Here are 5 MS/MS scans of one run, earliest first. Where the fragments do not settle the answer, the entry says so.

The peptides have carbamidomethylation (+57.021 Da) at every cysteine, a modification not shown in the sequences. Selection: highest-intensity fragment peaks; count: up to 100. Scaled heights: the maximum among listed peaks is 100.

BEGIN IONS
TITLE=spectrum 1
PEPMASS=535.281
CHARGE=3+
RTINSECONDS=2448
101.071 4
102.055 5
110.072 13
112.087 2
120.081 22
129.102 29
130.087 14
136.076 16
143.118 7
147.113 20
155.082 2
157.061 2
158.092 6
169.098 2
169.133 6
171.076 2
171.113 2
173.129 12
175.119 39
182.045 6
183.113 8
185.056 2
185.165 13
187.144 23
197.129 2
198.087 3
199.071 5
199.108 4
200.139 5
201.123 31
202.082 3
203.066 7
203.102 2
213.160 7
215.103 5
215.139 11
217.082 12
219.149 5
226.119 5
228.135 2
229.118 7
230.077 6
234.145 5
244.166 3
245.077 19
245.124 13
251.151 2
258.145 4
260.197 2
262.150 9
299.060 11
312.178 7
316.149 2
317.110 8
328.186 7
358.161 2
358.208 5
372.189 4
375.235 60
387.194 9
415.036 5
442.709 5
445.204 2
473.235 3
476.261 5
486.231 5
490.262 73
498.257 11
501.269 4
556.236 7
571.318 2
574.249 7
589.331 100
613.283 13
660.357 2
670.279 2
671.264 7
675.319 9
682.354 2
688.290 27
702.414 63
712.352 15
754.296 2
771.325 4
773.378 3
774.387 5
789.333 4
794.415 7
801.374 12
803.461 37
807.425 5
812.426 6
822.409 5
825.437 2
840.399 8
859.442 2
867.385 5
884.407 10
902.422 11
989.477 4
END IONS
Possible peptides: {"SN(+0.98)NKENITIVDISR": "70%", "SNN(+0.98)KENITIVDISR": "30%"}
Peak assignments (top candidate): 102.055: imm. E | 112.087: imm. R-NH3 | 158.092: y_1-NH3 | 173.129: internal-IS-CO | 175.119: y_1 | 183.113: internal-IS-H2O | 185.056: b_2-H2O | 185.165: internal-IV-CO | 187.144: internal-IT-CO | 197.129: internal-IT-H2O | 200.139: internal-NI-CO | 201.123: internal-IS | 202.082: internal-N(+0.98)N-CO | 203.066: b_2 | 213.160: internal-IV | 215.103: internal-VD | 215.139: internal-IT | 228.135: internal-NI | 229.118: internal-DI | 230.077: internal-N(+0.98)N | 245.124: y_2-NH3 | 258.145: internal-KE | 262.150: y_2 | 316.149: internal-DIS | 317.110: b_3 | 328.186: internal-IVD | 358.208: y_3-NH3 | 372.189: internal-NKE | 375.235: y_3 | 442.709: b_8-H2O²⁺ | 445.204: b_4 | 473.235: y_4-NH3 | 486.231: internal-NKEN | 490.262: y_4 | 556.236: b_5-H2O | 571.318: y_5-H2O | 574.249: b_5 | 589.331: y_5 | 670.279: b_6-H2O | 671.264: b_6-NH3 | 688.290: b_6 | 702.414: y_6 | 773.378: a_7 | 801.374: b_7 | 803.461: y_7 | 884.407: b_8-H2O | 902.422: b_8

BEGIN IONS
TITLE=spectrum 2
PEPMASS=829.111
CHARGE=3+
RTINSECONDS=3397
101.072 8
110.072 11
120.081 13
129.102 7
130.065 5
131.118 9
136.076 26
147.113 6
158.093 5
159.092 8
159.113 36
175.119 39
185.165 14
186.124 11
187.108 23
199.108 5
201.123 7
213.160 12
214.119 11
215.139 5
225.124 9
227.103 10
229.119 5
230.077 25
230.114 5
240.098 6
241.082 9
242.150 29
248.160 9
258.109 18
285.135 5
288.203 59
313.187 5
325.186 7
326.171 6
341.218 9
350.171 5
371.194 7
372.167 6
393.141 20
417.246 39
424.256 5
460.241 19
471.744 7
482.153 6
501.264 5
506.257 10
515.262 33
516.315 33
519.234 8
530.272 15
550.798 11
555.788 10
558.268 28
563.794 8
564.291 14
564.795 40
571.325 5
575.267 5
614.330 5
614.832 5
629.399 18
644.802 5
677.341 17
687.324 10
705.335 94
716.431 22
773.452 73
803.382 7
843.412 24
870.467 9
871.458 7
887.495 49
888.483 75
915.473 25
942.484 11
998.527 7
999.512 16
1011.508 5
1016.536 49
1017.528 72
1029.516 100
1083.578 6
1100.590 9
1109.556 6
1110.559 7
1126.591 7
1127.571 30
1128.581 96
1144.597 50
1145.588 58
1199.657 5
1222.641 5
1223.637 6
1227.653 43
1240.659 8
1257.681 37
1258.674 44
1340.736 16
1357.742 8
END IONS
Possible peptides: {"SVYAHFPINVVIQENGSLVEIR at M+1": "90%"}
Monoisotopic mass: 2483.3173 Da | Matched intensity: 75% | Stretches of unproven order: S1-V2, A4-H5, P7-I8
Peak assignments: 101.072: imm. Q | 110.072: imm. H | 120.081: imm. F | 136.076: imm. Y | 158.093: y_1-NH3 | 159.113: a_2 | 175.119: y_1 | 185.165: internal-VI-CO | 186.124: internal-NV-CO | 187.108: b_2 | 201.123: internal-SL | 213.160: internal-VI | 214.119: internal-NV | 229.119: internal-VE | 230.114: internal-QE-CO | 240.098: internal-QE-H2O | 242.150: internal-IQ | 258.109: internal-QE | 285.135: internal-HF | 288.203: y_2 | 313.187: internal-NVV | 325.186: internal-PIN | 341.218: internal-VIQ | 350.171: b_3 | 371.194: internal-IQE | 372.167: internal-YAH | 417.246: y_3 | 424.256: internal-PINV | 506.257: b_9-H2O²⁺ | 515.262: b_9²⁺ | 516.315: y_4 | 519.234: internal-YAHF | 530.272: a_5 | 555.788: b_10-H2O²⁺ | 558.268: b_5 | 563.794: y_10-H2O²⁺ | 564.291: y_10-NH3²⁺ | 564.795: b_10²⁺ | 614.330: b_11²⁺ | 614.832: b_11²⁺ isotope | 629.399: y_5 | 677.341: a_6 | 687.324: b_6-H2O | 705.335: b_6 | 716.431: y_6 | 773.452: y_7 | 870.467: y_8-NH3 | 887.495: y_8 | 915.473: b_8 | 998.527: y_9-H2O | 999.512: y_9-NH3 | 1011.508: b_9-H2O | 1016.536: y_9 | 1029.516: b_9 | 1100.590: a_10 | 1126.591: y_10-H2O | 1127.571: y_10-NH3 | 1128.581: b_10 | 1144.597: y_10 | 1199.657: a_11 | 1227.653: b_11 | 1240.659: y_11-NH3 | 1257.681: y_11 | 1258.674: y_11 isotope | 1340.736: b_12

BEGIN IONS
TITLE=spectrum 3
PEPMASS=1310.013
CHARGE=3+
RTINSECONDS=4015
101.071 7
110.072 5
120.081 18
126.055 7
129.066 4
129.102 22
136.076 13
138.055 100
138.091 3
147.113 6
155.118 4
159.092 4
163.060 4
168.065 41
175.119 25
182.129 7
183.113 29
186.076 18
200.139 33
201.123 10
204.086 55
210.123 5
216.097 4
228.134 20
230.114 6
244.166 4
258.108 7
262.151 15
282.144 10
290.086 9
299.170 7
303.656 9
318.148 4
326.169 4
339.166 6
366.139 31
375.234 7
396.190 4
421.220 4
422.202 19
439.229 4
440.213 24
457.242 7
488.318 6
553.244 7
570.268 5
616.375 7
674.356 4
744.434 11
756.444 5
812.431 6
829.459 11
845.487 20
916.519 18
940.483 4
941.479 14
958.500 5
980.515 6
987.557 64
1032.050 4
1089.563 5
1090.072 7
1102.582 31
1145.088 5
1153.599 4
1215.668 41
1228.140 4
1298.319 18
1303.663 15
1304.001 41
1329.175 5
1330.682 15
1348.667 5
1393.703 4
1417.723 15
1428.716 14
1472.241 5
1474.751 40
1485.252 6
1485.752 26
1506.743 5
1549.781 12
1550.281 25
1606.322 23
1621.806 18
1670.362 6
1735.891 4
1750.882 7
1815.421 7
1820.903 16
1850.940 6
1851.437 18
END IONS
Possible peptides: {"QVAGTMKLELAQYREVAAFAQFGSDLDAATQQLLSR at M+1": "99%"}
Monoisotopic mass: 3925.9996 Da | Matched intensity: 63% | Stretches of unproven order: Q1-V2, G4-T5, A11-Q12, Y13-A18
Peak assignments: 101.071: a_1 | 120.081: imm. F | 129.066: internal-AG | 136.076: imm. Y | 175.119: y_1 | 183.113: internal-LS-H2O | 200.139: a_2 | 201.123: internal-LS | 210.123: b_2-H2O | 228.134: b_2 | 230.114: internal-TQ | 258.108: internal-DAA | 262.151: y_2 | 282.144: b_3-NH3 | 299.170: b_3 | 339.166: b_4-NH3 | 375.234: y_3 | 439.229: b_5-H2O | 440.213: b_5-NH3 | 457.242: b_5 | 488.318: y_4 | 570.268: b_6-H2O | 616.375: y_5 | 744.434: y_6 | 812.431: b_8-NH3 | 829.459: b_8 | 845.487: y_7 | 916.519: y_8 | 940.483: b_9-H2O | 941.479: b_9-NH3 | 958.500: b_9 | 980.515: b_18²⁺ | 987.557: y_9 | 1089.563: b_20²⁺ | 1090.072: b_20²⁺ isotope | 1102.582: y_10 | 1145.088: b_21-NH3²⁺ | 1153.599: b_21²⁺ | 1215.668: y_11 | 1303.663: precursor-H2O³⁺ | 1304.001: precursor-NH3³⁺ | 1329.175: y_24²⁺ | 1330.682: y_12 | 1417.723: y_13 | 1428.716: y_26²⁺ | 1474.751: y_14 | 1485.252: y_27²⁺ | 1485.752: y_27²⁺ isotope | 1549.781: y_28²⁺ | 1550.281: y_28²⁺ isotope | 1606.322: y_29²⁺ | 1621.806: y_15 | 1670.362: y_30²⁺ | 1735.891: y_31²⁺ | 1820.903: y_17

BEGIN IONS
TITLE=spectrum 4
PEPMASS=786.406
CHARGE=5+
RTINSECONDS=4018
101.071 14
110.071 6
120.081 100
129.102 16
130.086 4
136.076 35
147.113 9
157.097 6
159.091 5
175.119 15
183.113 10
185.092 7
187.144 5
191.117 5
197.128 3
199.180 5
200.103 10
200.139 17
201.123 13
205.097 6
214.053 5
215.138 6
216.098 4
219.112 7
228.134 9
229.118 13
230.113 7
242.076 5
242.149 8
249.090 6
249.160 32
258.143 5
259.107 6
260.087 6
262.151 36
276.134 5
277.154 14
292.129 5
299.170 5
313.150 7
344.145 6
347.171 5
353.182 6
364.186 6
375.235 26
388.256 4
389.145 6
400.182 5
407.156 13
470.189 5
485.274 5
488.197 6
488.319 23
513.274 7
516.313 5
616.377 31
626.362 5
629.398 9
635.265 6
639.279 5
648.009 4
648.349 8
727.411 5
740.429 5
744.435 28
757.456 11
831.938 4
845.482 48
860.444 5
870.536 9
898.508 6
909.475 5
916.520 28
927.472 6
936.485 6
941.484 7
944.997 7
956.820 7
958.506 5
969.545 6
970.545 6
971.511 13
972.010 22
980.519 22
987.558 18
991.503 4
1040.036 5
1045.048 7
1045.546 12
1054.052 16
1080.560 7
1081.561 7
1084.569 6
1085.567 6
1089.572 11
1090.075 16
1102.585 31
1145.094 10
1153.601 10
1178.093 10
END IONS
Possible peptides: {"QVAGTMKLELAQYREVAAFAQFGSDLDAATQQLLSR at M+1": "98%"}
Monoisotopic mass: 3925.9996 Da | Matched intensity: 71% | Stretches of unproven order: Q1-V2, G4-E9, L10-V16, F22-L26
Peak assignments: 101.071: a_1 | 120.081: imm. F | 136.076: imm. Y | 175.119: y_1 | 183.113: internal-LS-H2O | 191.117: internal-AF-CO | 200.103: internal-AQ | 200.139: a_2 | 201.123: internal-LS | 205.097: internal-FG | 219.112: internal-AF | 228.134: b_2 | 229.118: internal-EV | 230.113: internal-TQ | 242.076: internal-GSD-H2O | 242.149: internal-QL | 260.087: internal-GSD | 262.151: y_2 | 276.134: internal-QF | 292.129: internal-QY | 299.170: b_3 | 344.145: internal-DLD | 347.171: internal-FAQ | 375.235: y_3 | 407.156: internal-FGSD | 485.274: y_9-H2O²⁺ | 488.319: y_4 | 616.377: y_5 | 727.411: y_6-NH3 | 744.435: y_6 | 845.482: y_7 | 898.508: y_8-H2O | 909.475: b_16²⁺ | 916.520: y_8 | 936.485: b_17-NH3²⁺ | 944.997: b_17²⁺ | 958.506: b_9 | 969.545: y_9-H2O | 970.545: y_9-H2O isotope | 971.511: b_18-H2O²⁺ | 972.010: b_18-NH3²⁺ | 980.519: b_18²⁺ | 987.558: y_9 | 1045.048: b_19-H2O²⁺ | 1045.546: b_19-NH3²⁺ | 1054.052: b_19²⁺ | 1080.560: b_20-H2O²⁺ | 1084.569: y_10-H2O | 1085.567: y_10-H2O isotope | 1089.572: b_20²⁺ | 1090.075: b_20²⁺ isotope | 1102.585: y_10 | 1145.094: b_21-NH3²⁺ | 1153.601: b_21²⁺

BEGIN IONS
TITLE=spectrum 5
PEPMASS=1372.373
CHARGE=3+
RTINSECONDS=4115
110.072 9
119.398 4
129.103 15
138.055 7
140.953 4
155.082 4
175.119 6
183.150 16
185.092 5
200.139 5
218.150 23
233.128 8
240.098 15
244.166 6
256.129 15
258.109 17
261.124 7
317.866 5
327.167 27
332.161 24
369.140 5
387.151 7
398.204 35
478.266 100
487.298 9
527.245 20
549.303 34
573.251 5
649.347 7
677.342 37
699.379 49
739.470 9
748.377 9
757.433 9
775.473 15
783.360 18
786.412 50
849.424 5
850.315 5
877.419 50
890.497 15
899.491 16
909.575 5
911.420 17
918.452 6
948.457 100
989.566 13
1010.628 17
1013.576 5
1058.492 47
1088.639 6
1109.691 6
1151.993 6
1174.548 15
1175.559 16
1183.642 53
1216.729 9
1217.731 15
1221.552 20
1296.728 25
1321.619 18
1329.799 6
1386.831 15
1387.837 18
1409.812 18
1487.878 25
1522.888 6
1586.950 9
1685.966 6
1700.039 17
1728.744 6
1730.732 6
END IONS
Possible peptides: {"Q(+0.98)FAPIHAEAPEFMEMSVEQEILVTGIKVVDLLAPYAK": "85%", "QFAPIHAEAPEFMEMSVEQ(+0.98)EILVTGIKVVDLLAPYAK": "5%"}
Monoisotopic mass: 4114.1047 Da | Matched intensity: 53% | Stretches of unproven order: Q1-M15, S16-E20, P34-Y35, A36-K37
Peak assignments (top candidate): 110.072: imm. H | 129.103: y_1-H2O | 200.139: y_2-H2O | 218.150: y_2 | 233.128: internal-PY-CO | 240.098: internal-EQ-H2O | 258.109: internal-EQ | 261.124: internal-PY | 332.161: internal-APY | 369.140: internal-EQE-H2O | 387.151: internal-EQE | 478.266: y_4 | 549.303: y_5 | 677.342: b_6-H2O | 748.377: b_7-H2O | 775.473: y_7 | 877.419: b_8-H2O | 890.497: y_8 | 948.457: b_9-H2O | 989.566: y_9 | 1088.639: y_10 | 1151.993: b_20²⁺ | 1174.548: b_11-H2O | 1175.559: b_11-H2O isotope | 1216.729: y_11 | 1321.619: b_12-H2O | 1329.799: y_12 | 1386.831: y_13 | 1387.837: y_13 isotope | 1487.878: y_14 | 1586.950: y_15 | 1700.039: y_16 | 1730.732: b_15

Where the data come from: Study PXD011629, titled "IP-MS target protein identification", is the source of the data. Sample conditions: material: SDS-PAGE gel band of immunoprecipitate; treatment: immunoprecipitation with monoclonal antibody; extract: antibody pull-down, in-gel digest. Proteolytic enzyme: trypsin. MS/MS fragmentation: HCD.